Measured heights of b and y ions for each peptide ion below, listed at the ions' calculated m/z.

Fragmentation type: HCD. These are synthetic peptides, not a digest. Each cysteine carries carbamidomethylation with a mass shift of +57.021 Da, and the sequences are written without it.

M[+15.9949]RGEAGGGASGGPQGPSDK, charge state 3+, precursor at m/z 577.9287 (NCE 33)
147.113 10 y1
262.140 7 y2
338.148 18 b7++
349.172 6 y3
364.682 63 y7++
366.658 33 b8++
393.193 16 y8++
402.177 14 b9++
421.704 9 y9++
445.693 11 b10++
446.225 28 y4
474.204 8 b11++
503.246 72 y5
561.245 12 b5
618.266 12 b6
631.305 15 y6
675.288 22 b7
728.357 51 y7
732.309 100 b8
785.379 34 y8
803.346 47 b9
842.400 68 y9
890.378 11 b10
929.432 59 y10
947.400 12 b11
1004.421 18 b12

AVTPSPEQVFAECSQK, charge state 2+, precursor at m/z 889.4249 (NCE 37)
147.113 13 y1
171.113 97 b2
272.160 22 b3
275.171 9 y2
362.203 28 y3
522.234 58 y4
651.277 38 y5
661.806 20 y11++
722.314 58 y6
753.848 2 y13++
804.372 2 y14++
869.382 100 y7
968.451 41 y8
1096.509 26 y9
1225.552 15 y10
1322.604 40 y11
1409.637 12 y12
1506.689 10 y13

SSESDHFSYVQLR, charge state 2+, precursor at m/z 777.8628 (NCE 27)
175.119 28 y1
416.262 22 y3
515.330 28 y4
525.280 82 y8++
626.309 56 y10++
643.232 37 b6
678.393 30 y5
690.831 38 y11++
734.347 36 y12++
765.425 95 y6
790.300 51 b7
912.494 100 y7
1040.396 15 b9
1049.553 34 y8
1139.464 22 b10
1164.580 18 y9
1251.612 30 y10
1267.523 21 b11

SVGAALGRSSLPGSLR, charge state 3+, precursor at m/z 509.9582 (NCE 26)
175.119 1 y1
187.108 8 b2
244.129 3 b3
265.158 5 y5++
315.166 1 b4
375.235 1 y3
386.203 1 b5
400.225 1 b9++
432.257 1 y4
443.741 1 b10++
486.783 1 y9++
499.287 1 b6
515.294 5 y10++
529.309 7 y5
571.836 6 y11++
607.354 11 y12++
642.873 5 y13++
671.383 100 y14++
720.918 1 y15++
799.442 1 b9
816.457 1 y8
886.474 1 b10
999.558 1 b11